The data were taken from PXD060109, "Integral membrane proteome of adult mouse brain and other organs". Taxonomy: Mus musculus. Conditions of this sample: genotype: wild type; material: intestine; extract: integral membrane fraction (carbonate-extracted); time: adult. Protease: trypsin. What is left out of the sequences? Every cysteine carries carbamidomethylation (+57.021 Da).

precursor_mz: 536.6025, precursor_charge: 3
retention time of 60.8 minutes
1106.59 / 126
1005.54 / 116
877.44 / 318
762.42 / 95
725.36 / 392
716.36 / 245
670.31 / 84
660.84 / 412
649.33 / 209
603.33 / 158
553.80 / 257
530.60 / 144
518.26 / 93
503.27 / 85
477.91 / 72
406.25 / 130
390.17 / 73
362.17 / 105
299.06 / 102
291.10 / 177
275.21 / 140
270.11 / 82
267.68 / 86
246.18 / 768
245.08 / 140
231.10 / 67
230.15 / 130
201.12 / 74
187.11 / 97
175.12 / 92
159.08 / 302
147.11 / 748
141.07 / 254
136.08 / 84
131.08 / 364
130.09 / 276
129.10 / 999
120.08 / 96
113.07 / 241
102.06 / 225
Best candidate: GTEDVTKDINEMKK, probability 99%
Formula: C66H114N18O26S; Mass error: -1.0 ppm; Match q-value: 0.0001; Source protein: Solute carrier family 2, facilitated glucose transporter member 2 (Slc2a2, P14246); Location: 264-277; Taxon: Mus musculus; Observed mass: 1606.786 Da; Residues whose order the peaks leave open: G1-T2, N10-E11
Assignments:
129.10 y1-H2O
147.11 y1
660.84 y11++
725.36 y12++
131.08 a2
877.44 y7
159.08 b2
130.09 y1-NH3
553.80 y9++
141.07 b2-H2O
716.36 y12-H2O++
102.06 imm(E)
649.33 y5
603.33 y10++
530.60 precursor-H2O+++
245.08 internal ED
275.21 y2
406.25 y3
230.15 internal TK
1106.59 y9
1005.54 y8
762.42 y6
518.26 y4-NH3
503.27 y8++
270.11 b3-H2O
201.12 internal VT
231.10 internal TE